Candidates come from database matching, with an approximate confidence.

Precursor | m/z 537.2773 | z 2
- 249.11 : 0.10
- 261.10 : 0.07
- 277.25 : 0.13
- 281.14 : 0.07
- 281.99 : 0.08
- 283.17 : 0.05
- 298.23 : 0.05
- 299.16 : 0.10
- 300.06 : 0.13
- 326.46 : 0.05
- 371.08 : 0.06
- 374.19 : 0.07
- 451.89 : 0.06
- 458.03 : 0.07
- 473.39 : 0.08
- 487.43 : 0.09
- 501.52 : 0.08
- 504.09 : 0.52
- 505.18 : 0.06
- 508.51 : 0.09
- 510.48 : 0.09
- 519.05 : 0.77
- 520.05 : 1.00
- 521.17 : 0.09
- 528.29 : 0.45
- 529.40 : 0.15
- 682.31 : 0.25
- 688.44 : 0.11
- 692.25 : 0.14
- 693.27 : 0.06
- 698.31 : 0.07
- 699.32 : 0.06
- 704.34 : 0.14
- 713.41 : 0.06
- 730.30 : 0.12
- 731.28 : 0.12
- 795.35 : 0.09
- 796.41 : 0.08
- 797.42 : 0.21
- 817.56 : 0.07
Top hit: EDVENLLNK, probability 0.99
Modifications: none
Formula: C45H76N12O18
Calculated monoisotopic mass: 1072.5401 Da
Share of listed intensity explained: 21%
Backbone bonds with an ion: 5 of 8
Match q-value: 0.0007
From protein: Signal peptidase complex subunit 2 (KP509_37G034000, A0A8T2Q7N3)
Protein positions: 166-174
Residues the ladder does not order: E1-V3, N8-K9
What each peak is:
- 249.11 : 0.10 unknown
- 261.10 : 0.07 y2
- 277.25 : 0.13 unknown
- 281.14 : 0.07 unknown
- 281.99 : 0.08 unknown
- 283.17 : 0.05 unknown
- 298.23 : 0.05 unknown
- 299.16 : 0.10 unknown
- 300.06 : 0.13 unknown
- 326.46 : 0.05 unknown
- 371.08 : 0.06 unknown
- 374.19 : 0.07 y3
- 451.89 : 0.06 unknown
- 458.03 : 0.07 unknown
- 473.39 : 0.08 b4
- 487.43 : 0.09 y4
- 501.52 : 0.08 unknown
- 504.09 : 0.52 unknown
- 505.18 : 0.06 unknown
- 508.51 : 0.09 unknown
- 510.48 : 0.09 unknown
- 519.05 : 0.77 unknown
- 520.05 : 1.00 unknown
- 521.17 : 0.09 unknown
- 528.29 : 0.45 prec-H2O++
- 529.40 : 0.15 unknown
- 682.31 : 0.25 b6-H2O
- 688.44 : 0.11 unknown
- 692.25 : 0.14 unknown
- 693.27 : 0.06 unknown
- 698.31 : 0.07 unknown
- 699.32 : 0.06 unknown
- 704.34 : 0.14 unknown
- 713.41 : 0.06 y6-NH3
- 730.30 : 0.12 y6
- 731.28 : 0.12 unknown
- 795.35 : 0.09 b7-H2O
- 796.41 : 0.08 unknown
- 797.42 : 0.21 unknown
- 817.56 : 0.07 unknown

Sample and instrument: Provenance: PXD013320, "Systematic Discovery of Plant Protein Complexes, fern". The analysed material came from Ceratopteris richardii. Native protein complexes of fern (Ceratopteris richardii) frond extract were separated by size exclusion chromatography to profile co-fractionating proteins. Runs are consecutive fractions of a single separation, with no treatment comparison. Recorded for this sample: run type: fraction series; material: frond extract; extract: native extract, size exclusion chromatography. Proteins were digested with trypsin. MS instrument: Orbitrap Fusion. Fragments were measured at unit resolution, so match them within 0.5 m/z.